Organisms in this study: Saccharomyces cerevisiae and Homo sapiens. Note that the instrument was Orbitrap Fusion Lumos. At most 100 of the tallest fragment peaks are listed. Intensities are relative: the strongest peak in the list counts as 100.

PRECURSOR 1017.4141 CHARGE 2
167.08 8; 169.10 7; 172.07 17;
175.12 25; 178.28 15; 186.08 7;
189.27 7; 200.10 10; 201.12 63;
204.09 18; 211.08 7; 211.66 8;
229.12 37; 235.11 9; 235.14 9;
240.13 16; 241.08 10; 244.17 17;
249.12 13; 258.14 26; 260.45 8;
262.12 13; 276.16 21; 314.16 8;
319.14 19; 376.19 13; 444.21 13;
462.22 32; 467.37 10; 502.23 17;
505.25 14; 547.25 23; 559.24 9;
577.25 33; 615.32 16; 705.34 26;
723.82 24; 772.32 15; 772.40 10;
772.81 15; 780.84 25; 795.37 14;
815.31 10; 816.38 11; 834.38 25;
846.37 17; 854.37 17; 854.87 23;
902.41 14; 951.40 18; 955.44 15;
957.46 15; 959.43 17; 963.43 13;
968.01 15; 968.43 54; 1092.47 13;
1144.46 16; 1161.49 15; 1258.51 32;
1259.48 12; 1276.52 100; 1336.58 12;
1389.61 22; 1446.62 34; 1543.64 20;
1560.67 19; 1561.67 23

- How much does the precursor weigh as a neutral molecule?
  The calculation (m/z − 1.00728) × 2 returns 2032.814 Da.

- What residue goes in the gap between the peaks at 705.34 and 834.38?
  Measured gap 129.04 versus residue mass 129.04: a match to glutamate (E).

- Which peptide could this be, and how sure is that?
  DLFNGLDS(ph)EEEKDGEEK
Estimated confidence: 99%

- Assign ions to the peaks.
  276.16 (y2), 462.22 (y4), 577.25 (y5), 705.34 (y6), 834.38 (y7), 963.43 (y8), 1092.47 (y9), 1259.48 (y10), 772.81 (y13^2), 229.12 (b2), 376.19 (b3), 547.25 (b5), 815.31 (b14^2), 258.14 (y2-H2O), 444.21 (y4-H2O), 559.24 (y5-H2O), 816.38 (y7-H2O), 1161.49 (y10-H3PO4), 1276.52 (y11-H3PO4), 1389.61 (y12-H3PO4), 1446.62 (y13-H3PO4), 723.82 (y13-H3PO4^2), 1560.67 (y14-H3PO4), 780.84 (y14-H3PO4^2), 854.37 (y15-H3PO4^2), 951.40 (y16-NH3^2), 201.12 (a2), 968.43 (prec-H3PO4^2), 172.07 (internal-NG), 262.12 (internal-FN), 319.14 (internal-FNG), 854.87 (y15-H3PO4^2 isotope), 1561.67 (y14-H3PO4 isotope)

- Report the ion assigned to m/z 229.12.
  The peak at m/z 229.12 is assigned to b2, which represents the first 2 residues (DL), charge 1+.

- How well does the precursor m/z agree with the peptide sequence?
  The calculated m/z comes out at 1017.4148, for an error of -0.7 ppm.

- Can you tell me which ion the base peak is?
  m/z 1276.52 represents y11-H3PO4, namely the last 11 residues (DSEEEKDGEEK), charge 1+ after loss of phosphoric acid.

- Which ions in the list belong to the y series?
  y2, y4, y5, y6, y7, y8, y9, y10 and y13.